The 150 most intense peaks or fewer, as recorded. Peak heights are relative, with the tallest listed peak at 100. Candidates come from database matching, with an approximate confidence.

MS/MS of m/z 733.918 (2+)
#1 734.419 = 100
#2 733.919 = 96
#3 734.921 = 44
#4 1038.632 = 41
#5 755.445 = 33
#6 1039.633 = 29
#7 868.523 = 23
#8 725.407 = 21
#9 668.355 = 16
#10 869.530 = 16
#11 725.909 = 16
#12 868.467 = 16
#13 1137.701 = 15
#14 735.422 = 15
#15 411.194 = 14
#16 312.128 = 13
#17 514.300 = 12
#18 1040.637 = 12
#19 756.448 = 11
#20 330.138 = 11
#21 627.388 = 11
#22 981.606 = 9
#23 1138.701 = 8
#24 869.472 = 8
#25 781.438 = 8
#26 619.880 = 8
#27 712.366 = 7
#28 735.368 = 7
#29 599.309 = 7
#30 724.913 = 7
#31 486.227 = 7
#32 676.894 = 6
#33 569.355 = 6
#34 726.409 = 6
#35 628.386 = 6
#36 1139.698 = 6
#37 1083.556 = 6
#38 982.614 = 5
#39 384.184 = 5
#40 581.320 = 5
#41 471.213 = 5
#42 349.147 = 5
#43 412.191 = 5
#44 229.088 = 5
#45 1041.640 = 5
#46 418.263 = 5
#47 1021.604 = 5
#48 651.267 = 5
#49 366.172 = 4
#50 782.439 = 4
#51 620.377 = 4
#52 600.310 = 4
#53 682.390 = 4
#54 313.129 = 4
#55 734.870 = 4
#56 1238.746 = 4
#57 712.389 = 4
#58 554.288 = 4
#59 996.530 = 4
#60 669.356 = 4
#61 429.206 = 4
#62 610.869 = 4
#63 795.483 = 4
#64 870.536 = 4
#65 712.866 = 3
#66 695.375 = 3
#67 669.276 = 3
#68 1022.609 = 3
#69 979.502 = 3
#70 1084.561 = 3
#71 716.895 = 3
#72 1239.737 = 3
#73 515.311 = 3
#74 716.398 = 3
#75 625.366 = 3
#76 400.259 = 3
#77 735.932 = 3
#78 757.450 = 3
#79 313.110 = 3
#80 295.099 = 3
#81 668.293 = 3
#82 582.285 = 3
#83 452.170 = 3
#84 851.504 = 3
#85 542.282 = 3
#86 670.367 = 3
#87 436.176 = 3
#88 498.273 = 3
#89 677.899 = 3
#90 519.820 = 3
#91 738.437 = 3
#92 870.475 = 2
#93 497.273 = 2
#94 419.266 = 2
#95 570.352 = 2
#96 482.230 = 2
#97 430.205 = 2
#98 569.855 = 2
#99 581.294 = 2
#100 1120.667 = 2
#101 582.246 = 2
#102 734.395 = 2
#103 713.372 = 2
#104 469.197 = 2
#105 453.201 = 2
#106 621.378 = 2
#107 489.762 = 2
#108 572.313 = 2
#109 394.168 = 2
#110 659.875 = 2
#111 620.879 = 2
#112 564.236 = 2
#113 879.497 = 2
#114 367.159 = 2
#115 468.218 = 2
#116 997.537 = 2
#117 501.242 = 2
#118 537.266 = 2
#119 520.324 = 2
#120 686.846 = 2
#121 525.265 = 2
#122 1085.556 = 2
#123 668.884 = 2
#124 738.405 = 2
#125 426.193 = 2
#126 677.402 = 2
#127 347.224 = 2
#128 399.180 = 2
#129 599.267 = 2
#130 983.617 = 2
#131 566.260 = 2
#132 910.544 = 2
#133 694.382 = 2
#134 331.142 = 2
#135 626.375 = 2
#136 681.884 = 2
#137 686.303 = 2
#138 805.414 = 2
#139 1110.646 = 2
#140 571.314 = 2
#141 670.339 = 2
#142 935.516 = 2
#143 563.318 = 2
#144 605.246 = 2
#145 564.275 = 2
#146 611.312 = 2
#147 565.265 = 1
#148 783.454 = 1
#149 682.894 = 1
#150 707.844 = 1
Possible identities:
- NNTVGLIQLNRPK (confidence 99%)
Modified residues: none | Elemental formula: C63H111N21O19 | Theoretical neutral mass: 1465.8365 Da | Intensity explained: 73% | Cleavages seen: 10 of 12 | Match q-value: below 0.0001
Peak annotations: 229.088 b2 | 312.128 b3-H2O | 313.110 b3-NH3 | 313.129 b3-H2O isotope | 330.138 b3 | 331.142 b3 isotope | 400.259 y3 | 411.194 b4-H2O | 429.206 b4 | 430.205 b4 isotope | 468.218 b5-H2O | 469.197 b5-NH3 | 486.227 b5 | 497.273 y4-NH3 | 514.300 y4 | 519.820 y9^2+ | 520.324 y9^2+ isotope | 569.355 y10^2+ | 569.855 y10^2+ isotope | 570.352 y10^2+ 2nd isotope | 571.314 a6 | 581.294 b6-H2O | 582.285 b6-NH3 | 599.309 b6 | 600.310 b6 isotope | 610.869 y11-H2O^2+ | 619.880 y11^2+ | 620.377 y11^2+ isotope | 620.879 y11^2+ 2nd isotope | 621.378 y11^2+ 3rd isotope | 627.388 y5 | 628.386 y5 isotope | 676.894 y12^2+ | 677.402 y12^2+ isotope | 677.899 y12^2+ 2nd isotope | 694.382 b7-H2O | 712.389 b7 | 724.913 precursor-H2O^2+ | 725.407 precursor-NH3^2+ | 725.909 precursor-NH3^2+ isotope | 726.409 precursor-NH3^2+ 2nd isotope | 733.919 precursor^2+ | 734.419 precursor^2+ isotope | 734.921 precursor^2+ 2nd isotope | 735.422 precursor^2+ 3rd isotope | 755.445 y6 | 756.448 y6 isotope | 757.450 y6 2nd isotope | 851.504 y7-NH3 | 868.523 y7 | 869.530 y7 isotope | 870.536 y7 2nd isotope | 935.516 b9-H2O | 981.606 y8 | 982.614 y8 isotope | 983.617 y8 2nd isotope | 1021.604 y9-NH3 | 1022.609 y9-NH3 isotope | 1038.632 y9 | 1039.633 y9 isotope | 1040.637 y9 2nd isotope | 1041.640 y9 3rd isotope | 1120.667 y10-NH3 | 1137.701 y10 | 1138.701 y10 isotope | 1139.698 y10 2nd isotope | 1238.746 y11

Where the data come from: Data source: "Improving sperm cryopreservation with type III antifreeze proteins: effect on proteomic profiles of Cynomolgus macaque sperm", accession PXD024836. Experimental condition: organism: Macaca fascicularis; material: sperm. Digestion protease: trypsin. Acquisition instrument: timsTOF Pro.